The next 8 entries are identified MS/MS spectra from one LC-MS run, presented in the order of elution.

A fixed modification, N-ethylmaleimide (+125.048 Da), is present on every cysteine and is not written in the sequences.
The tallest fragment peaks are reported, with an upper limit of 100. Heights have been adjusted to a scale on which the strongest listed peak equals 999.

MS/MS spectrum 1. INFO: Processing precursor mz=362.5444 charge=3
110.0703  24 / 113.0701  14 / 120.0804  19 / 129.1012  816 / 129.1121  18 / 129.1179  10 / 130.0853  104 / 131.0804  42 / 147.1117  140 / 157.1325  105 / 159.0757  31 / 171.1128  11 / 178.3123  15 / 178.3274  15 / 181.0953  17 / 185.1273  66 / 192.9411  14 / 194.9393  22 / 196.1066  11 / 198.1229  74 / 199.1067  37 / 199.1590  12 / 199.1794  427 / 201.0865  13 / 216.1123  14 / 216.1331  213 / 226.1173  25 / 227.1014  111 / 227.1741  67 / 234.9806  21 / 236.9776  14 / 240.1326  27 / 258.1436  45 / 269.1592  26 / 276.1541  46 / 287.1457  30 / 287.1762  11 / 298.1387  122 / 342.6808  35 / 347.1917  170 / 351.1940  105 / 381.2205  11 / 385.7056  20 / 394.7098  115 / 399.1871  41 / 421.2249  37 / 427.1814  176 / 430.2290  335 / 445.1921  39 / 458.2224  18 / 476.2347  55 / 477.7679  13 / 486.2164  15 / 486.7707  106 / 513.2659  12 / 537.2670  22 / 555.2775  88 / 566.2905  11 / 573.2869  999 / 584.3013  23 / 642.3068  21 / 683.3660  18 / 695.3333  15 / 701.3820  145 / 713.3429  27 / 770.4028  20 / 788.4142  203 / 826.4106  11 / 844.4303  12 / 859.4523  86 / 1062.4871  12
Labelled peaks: y1 +K = 147.1117, y2 +E = 276.1541, y3 +A = 347.1917, y4 +E = 476.2347, y5 +P = 573.2869, y5++ = 287.1457, y6 +K = 701.3820, y6++ = 351.1940, y7 +S = 788.4142, y7++ = 394.7098, y8 +A = 859.4523, y8++ = 430.2290, y9++ +L = 486.7707, b2 +LL = 227.1741, y1-H2O = 129.1012, y1-NH3 = 130.0853, y2-H2O = 258.1436, y4-H2O = 458.2224, y5-H2O = 555.2775, y6-H2O = 683.3660, y6-NH3++ = 342.6808, y7-H2O = 770.4028, y7-H2O++ = 385.7056, y8-H2O++ = 421.2249, y9-H2O++ = 477.7679, a2 = 199.1794, internal AS-CO = 131.0804, internal LA-CO = 157.1325, internal AS = 159.0757, internal LA = 185.1273, internal SK-H2O = 198.1229, internal PE-CO = 199.1067, internal EA = 201.0865, internal SK = 216.1331, internal PE = 227.1014, internal PEA = 298.1387, internal PEAE = 427.1814
Candidate: LLASKPEAEK, probability 99%
Modifications: none
Calculated mass: 1084.6128 Da
Precursor mass error: -1.3 ppm
Cleavages seen: 9 of 9

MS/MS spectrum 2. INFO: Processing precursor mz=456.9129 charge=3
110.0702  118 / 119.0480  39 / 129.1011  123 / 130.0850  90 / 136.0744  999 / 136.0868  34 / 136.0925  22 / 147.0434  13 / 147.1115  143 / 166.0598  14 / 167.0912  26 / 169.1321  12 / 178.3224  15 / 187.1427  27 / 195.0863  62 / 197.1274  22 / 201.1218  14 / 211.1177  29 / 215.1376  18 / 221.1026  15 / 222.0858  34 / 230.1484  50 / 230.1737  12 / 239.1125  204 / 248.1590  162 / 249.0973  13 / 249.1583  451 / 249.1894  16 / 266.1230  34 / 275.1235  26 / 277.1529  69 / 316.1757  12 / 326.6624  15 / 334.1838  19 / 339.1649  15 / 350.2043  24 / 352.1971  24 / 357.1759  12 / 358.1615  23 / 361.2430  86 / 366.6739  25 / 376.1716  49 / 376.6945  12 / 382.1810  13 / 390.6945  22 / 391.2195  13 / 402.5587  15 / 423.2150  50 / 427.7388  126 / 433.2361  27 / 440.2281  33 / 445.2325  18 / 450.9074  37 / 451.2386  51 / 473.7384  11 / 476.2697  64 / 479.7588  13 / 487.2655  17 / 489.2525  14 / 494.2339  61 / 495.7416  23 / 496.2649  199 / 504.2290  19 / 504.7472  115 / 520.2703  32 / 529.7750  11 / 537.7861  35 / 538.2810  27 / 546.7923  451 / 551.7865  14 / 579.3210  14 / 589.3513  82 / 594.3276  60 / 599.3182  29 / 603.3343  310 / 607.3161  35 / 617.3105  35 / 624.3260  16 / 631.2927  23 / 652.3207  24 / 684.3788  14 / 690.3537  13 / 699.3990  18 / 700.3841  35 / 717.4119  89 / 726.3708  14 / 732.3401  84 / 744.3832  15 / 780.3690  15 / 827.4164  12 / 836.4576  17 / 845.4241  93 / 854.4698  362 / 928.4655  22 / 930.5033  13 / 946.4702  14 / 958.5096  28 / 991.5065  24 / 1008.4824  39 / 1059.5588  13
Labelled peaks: y1 +K = 147.1115, y2 +T = 248.1590, y3 +I = 361.2430, y4 +D = 476.2697, y5 +L = 589.3513, y6 +Q = 717.4119, y7 +H = 854.4698, y7++ = 427.7388, y8++ +H = 496.2649, y9++ +T = 546.7923, y10++ +L = 603.3343, y10+++ = 402.5587, b2 +YL = 277.1529, b5 +THH = 652.3207, b5++ = 326.6624, b6 +Q = 780.3690, b6++ = 390.6945, b8 +LD = 1008.4824, b8++ = 504.7472, y1-H2O = 129.1011, y1-NH3 = 130.0850, y2-H2O = 230.1484, y6-H2O = 699.3990, y6-NH3 = 700.3841, y7-H2O = 836.4576, y8-H2O++ = 487.2655, y9-H2O++ = 537.7861, y9-NH3++ = 538.2810, y10-H2O++ = 594.3276, b6-NH3++ = 382.1810, b8-H2O++ = 495.7416, a2 = 249.1583, a3 = 350.2043, a5 = 624.3260, parent-H2O+++ = 450.9074, parent-NH3+++ = 451.2386, internal LT-CO = 187.1427, internal LT-H2O = 197.1274, internal TH-CO = 211.1177, internal LT = 215.1376, internal TH-H2O = 221.1026, internal TH = 239.1125, internal HQ = 266.1230, internal HH = 275.1235, internal LTH-H2O = 334.1838, internal LTH = 352.1971, internal QLD = 357.1759, internal THH-H2O = 358.1615, internal THH = 376.1716, internal LTHH = 489.2525, internal HQLD = 494.2339, internal THHQ = 504.2290, immonium H = 110.0702, immonium Y = 136.0744
Candidate: YLTHHQLDITK, probability 99%
Modifications: none
Calculated mass: 1367.7197 Da
Precursor mass error: -2.1 ppm
Cleavages seen: 10 of 10

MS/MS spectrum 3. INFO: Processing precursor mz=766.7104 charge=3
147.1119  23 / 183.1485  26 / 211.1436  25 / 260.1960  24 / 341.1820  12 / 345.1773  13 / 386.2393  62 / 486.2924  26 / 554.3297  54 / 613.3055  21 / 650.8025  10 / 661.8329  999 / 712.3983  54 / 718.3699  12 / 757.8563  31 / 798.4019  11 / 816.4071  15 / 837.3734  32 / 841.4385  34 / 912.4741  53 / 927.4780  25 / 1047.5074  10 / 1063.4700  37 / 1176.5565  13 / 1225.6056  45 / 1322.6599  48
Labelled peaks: y1 +K = 147.1119, y4 +PAA = 386.2393, y6 +PA = 554.3297, y8 +GT = 712.3983, y9 +E = 841.4385, y10 +A = 912.4741, b9 = 816.4071, b4-H2O = 341.1820, b9-H2O = 798.4019
Candidate: LSSAVTDAAVGNDGQAEGTPAPAAK, probability 90%
Modifications: none
Calculated mass: 2297.1135 Da
Precursor mass error: -1.8 ppm
Cleavages seen: 7 of 24
From protein: BY PROTMAP: gi|342319566|gb|EGU11513.1| Proteophosphoglycan ppg4 [Rhodotorula glutinis ATCC 204091] (FGENESH: predicted gene_6.22, A0A0K3CBW3)
Position in protein: 425-449

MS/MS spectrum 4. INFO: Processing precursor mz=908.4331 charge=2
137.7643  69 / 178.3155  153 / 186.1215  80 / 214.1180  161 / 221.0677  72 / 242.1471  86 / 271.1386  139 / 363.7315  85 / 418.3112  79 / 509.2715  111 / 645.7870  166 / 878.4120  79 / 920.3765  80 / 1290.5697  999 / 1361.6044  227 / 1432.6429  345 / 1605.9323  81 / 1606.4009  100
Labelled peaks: y10 = 878.4120, y14 = 1290.5697, y14++ = 645.7870, y15 +A = 1361.6044, y16 +A = 1432.6429, b2 +NV = 214.1180, b3 +G = 271.1386, b6-NH3 = 509.2715, a2 = 186.1215, internal GIA = 242.1471
Candidate: NVGIAAPGEEGGEFGAGAGR, probability 90%
Modifications: none
Calculated mass: 1814.8547 Da
Precursor mass error: -1.7 ppm
Cleavages seen: 6 of 19

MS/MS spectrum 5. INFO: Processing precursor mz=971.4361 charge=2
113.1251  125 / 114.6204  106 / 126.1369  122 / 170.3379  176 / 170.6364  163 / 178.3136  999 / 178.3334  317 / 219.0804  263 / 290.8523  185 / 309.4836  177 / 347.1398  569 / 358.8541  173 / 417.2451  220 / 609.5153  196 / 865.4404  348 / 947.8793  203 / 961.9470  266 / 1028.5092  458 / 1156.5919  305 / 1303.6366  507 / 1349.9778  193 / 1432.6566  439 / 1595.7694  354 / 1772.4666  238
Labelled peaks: y4 = 417.2451, y8 = 865.4404, y9 +Y = 1028.5092, y11 +FQ = 1303.6366, y12 +E = 1432.6566, y13 +Y = 1595.7694, b2 +M(+15.99)A = 219.0804, b3 +Q = 347.1398
Candidate: M(+15.99)AQYEFQYGDYLAAQK, probability 90%
Modifications: oxidation on M1
Calculated mass: 1940.8615 Da
Precursor mass error: -2.0 ppm
Cleavages seen: 7 of 15

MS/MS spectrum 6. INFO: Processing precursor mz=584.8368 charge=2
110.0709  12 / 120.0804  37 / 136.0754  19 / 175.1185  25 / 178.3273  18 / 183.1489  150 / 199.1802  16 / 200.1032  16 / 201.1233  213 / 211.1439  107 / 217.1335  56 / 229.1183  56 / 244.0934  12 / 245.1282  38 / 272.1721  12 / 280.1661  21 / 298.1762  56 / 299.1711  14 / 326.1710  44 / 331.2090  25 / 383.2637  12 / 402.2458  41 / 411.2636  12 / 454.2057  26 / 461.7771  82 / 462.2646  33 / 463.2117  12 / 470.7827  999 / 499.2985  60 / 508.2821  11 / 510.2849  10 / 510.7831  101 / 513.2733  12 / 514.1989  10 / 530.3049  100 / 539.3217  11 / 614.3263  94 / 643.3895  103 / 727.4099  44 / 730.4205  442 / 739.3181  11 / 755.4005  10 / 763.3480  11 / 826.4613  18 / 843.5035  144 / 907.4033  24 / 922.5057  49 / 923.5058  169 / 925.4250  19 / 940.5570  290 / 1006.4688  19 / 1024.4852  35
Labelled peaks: y1 +R = 175.1185, y3 +GV = 331.2090, y4 +A = 402.2458, y5 +Q = 530.3049, y6 +L = 643.3895, y7 +S = 730.4205, y8 +L = 843.5035, y9 +P = 940.5570, y9++ = 470.7827, b2 +DL = 229.1183, b3 +P = 326.1710, y5-NH3 = 513.2733, y9-H2O++ = 461.7771, y9-NH3++ = 462.2646, b5-H2O = 508.2821, a2 = 201.1233, a3 = 298.1762, internal LP-CO = 183.1489, internal QA = 200.1032, internal LP = 211.1439, internal LPLS = 411.2636, internal PLSLQ = 539.3217
Candidate: DLPLSLQAGVR, probability 99%
Modifications: none
Calculated mass: 1167.6612 Da
Precursor mass error: -1.8 ppm
Cleavages seen: 8 of 10

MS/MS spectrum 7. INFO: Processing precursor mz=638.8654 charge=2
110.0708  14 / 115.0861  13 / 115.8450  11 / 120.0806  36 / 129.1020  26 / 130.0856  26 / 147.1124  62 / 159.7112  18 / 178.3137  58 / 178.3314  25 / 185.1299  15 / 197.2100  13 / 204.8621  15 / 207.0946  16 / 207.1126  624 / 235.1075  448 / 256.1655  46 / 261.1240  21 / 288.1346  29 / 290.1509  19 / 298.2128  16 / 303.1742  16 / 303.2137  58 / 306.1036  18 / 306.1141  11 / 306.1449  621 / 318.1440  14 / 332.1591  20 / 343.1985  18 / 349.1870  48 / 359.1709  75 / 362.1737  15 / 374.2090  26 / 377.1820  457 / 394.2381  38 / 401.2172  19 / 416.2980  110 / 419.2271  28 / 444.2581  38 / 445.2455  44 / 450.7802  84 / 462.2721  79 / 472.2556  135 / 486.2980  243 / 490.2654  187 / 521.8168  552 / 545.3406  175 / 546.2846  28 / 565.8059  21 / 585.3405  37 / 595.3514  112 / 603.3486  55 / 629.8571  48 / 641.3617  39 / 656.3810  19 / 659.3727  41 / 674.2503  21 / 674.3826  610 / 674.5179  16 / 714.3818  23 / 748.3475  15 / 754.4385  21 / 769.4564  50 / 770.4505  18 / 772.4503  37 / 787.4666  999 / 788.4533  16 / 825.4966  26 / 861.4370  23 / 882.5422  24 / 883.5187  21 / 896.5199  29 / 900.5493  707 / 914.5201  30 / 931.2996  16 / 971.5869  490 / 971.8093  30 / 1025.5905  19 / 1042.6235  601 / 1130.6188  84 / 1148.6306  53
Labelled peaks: y1 +K = 147.1124, y2 +R = 303.2137, y3 +L = 416.2980, y4 +E = 545.3406, y5 +E = 674.3826, y6 +L = 787.4666, y6++ = 394.2381, y7 +L = 900.5493, y7++ = 450.7802, y8 +A = 971.5869, y8++ = 486.2980, y9 +A = 1042.6235, y9++ = 521.8168, y10++ +F = 595.3514, b2 +SF = 235.1075, b3 +A = 306.1449, b4 +A = 377.1820, b5 +L = 490.2654, b6 +L = 603.3486, b8 +EE = 861.4370, b10 +LR = 1130.6188, y1-H2O = 129.1020, y1-NH3 = 130.0856, y6-H2O = 769.4564, y7-H2O = 882.5422, y7-NH3 = 883.5187, y9-NH3 = 1025.5905, b3-H2O = 288.1346, b4-H2O = 359.1709, b5-H2O = 472.2556, b6-H2O = 585.3405, b7-H2O = 714.3818, a2 = 207.1126, a4 = 349.1870, a5 = 462.2721, parent-H2O++ = 629.8571, internal AL = 185.1299, internal AAL = 256.1655, internal FAA = 290.1509, internal ALL = 298.2128, immonium F = 120.0806
Candidate: SFAALLEELRK, probability 99%
Modifications: none
Calculated mass: 1275.7187 Da
Precursor mass error: -1.9 ppm
Cleavages seen: 10 of 10

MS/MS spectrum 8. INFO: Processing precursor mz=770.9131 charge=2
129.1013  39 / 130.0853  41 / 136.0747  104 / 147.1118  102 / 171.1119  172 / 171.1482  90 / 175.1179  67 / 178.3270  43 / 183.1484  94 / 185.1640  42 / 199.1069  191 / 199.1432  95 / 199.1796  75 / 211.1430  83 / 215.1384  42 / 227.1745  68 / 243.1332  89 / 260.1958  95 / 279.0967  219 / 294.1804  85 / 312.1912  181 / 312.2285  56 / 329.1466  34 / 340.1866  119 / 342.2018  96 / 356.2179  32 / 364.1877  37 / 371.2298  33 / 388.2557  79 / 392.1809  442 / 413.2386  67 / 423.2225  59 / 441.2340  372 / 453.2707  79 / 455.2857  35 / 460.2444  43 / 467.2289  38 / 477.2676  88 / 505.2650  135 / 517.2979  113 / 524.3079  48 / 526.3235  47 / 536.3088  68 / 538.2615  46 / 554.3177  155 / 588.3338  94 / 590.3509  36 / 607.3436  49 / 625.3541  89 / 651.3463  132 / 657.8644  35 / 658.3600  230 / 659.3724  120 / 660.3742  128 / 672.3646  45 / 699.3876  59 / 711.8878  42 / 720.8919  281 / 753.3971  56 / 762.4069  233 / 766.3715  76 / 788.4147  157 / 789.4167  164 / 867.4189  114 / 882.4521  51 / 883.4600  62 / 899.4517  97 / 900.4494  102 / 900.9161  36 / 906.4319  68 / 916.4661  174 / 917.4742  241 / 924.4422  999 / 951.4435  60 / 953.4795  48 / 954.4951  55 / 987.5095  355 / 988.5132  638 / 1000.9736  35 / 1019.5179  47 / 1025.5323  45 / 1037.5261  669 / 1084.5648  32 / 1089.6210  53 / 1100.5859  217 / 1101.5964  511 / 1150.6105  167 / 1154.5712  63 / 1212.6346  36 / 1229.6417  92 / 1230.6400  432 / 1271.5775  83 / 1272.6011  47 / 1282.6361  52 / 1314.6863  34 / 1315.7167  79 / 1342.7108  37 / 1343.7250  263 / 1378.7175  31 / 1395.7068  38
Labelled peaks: y1 +K = 147.1118, y2 +L = 260.1958, y3 +Q = 388.2557, y4 +E = 517.2979, y5 +A = 588.3338, y6 +A = 659.3724, y7 +E = 788.4147, y8 +Q = 916.4661, y9 +A = 987.5095, y10 +L = 1100.5859, y11 +E = 1229.6417, y12 +L = 1342.7108, b2 +TP = 199.1069, b3 +L = 312.1912, b4 +E = 441.2340, b5 +L = 554.3177, b6 +A = 625.3541, b8 +QE = 882.4521, b9 +A = 953.4795, y1-H2O = 129.1013, y1-NH3 = 130.0853, y3-NH3 = 371.2298, y8-NH3 = 899.4517, b3-H2O = 294.1804, b4-H2O = 423.2225, b5-H2O = 536.3088, b6-H2O = 607.3436, a2 = 171.1119, a4 = 413.2386, a5 = 526.3235, parent-NH3++ = 762.4069, internal AQE = 329.1466, internal PLE = 340.1866, internal LEL = 356.2179, internal PLEL = 453.2707, internal PLELA = 524.3079, y8-NH3 M+1 = 900.4494
Candidate: TPLELAQEAAEQLK, probability 99%
Modifications: none
Calculated mass: 1539.8144 Da
Precursor mass error: -1.8 ppm
Cleavages seen: 12 of 13

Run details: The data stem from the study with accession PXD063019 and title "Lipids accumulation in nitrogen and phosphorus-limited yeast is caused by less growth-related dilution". The study covers Yarrowia lipolytica and Rhodotorula toruloides. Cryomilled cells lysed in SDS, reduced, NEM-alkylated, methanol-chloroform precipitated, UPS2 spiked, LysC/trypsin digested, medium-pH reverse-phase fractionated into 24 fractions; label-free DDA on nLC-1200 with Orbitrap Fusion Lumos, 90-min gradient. Sample details: strain: IFO0880; material: cells; method: label-free data-dependent acquisition, Orbitrap Fusion Lumos. The protease here was trypsin. Fragmentation | HCD.